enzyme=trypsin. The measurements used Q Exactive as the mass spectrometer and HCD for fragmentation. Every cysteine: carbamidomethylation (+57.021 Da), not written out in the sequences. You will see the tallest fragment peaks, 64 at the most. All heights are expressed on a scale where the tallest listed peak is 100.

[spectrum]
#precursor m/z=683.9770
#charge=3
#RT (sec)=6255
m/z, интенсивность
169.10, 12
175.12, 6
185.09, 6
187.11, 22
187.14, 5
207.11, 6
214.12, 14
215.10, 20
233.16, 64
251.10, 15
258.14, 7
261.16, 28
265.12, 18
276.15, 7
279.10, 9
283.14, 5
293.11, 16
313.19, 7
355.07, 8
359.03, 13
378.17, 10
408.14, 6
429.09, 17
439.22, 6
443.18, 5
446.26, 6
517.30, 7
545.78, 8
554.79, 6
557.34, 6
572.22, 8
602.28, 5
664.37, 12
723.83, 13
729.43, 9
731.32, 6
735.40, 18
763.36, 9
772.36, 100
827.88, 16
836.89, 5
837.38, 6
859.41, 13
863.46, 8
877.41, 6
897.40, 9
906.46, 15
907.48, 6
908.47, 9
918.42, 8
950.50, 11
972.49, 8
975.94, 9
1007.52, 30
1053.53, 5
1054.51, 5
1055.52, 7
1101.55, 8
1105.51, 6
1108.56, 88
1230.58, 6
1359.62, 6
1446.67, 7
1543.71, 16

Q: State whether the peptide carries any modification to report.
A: No, none.

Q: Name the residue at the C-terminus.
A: The residue is lysine (K).

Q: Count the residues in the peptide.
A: The peptide is 16 residues long.

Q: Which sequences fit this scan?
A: VDYEPSEEEIKEYYEK (secure, 99%)

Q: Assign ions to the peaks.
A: 187.11 a2; 215.10 b2; 258.14 y2-H2O; 276.15 y2; 378.17 b3; 408.14 internal DYE; 439.22 y3; 443.18 internal EPSE; 572.22 internal PSEEE; 602.28 y4; 723.83 y11 2+; 731.32 y5; 763.36 y12-H2O 2+; 772.36 y12 2+; 827.88 y13-H2O 2+; 836.89 y13 2+; 859.41 y6; 918.42 y14 2+; 972.49 y7; 975.94 y15 2+; 1101.55 y8; 1230.58 y9; 1359.62 y10; 1446.67 y11; 1543.71 y12
Likely also present: FITGSQAFAEAVK (2+, m/z 684.86): 261.16 b2; 446.26 y4; 517.30 y5; 664.37 y6; 735.40 y7; 863.46 y8; 950.50 y9; 1007.52 y10; 1108.56 y11